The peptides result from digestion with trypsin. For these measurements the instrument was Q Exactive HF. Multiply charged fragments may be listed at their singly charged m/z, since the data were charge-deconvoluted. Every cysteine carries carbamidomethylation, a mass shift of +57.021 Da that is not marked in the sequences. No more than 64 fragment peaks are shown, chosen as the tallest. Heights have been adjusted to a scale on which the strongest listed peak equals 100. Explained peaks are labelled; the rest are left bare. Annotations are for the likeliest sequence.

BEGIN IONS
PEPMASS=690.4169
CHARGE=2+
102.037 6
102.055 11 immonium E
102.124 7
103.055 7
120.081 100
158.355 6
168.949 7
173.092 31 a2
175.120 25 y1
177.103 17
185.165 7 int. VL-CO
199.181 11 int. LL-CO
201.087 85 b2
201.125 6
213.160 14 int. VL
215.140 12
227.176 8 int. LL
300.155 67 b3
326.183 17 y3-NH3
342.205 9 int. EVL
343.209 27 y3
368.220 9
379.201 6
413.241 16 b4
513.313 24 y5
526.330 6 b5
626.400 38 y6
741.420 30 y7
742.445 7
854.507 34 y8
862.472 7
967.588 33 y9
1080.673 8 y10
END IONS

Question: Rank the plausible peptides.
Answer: AEVLLLDLGLPAR (99%)

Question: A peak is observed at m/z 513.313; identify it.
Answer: You are looking at y5 at m/z 513.313, which corresponds to the last 5 residues (GLPAR), charge 1+.

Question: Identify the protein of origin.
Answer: Flp pilus assembly ATPase (cpaE2, Q0K4T7), residues 172 to 184.

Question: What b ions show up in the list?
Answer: b2, b3, b4 and b5.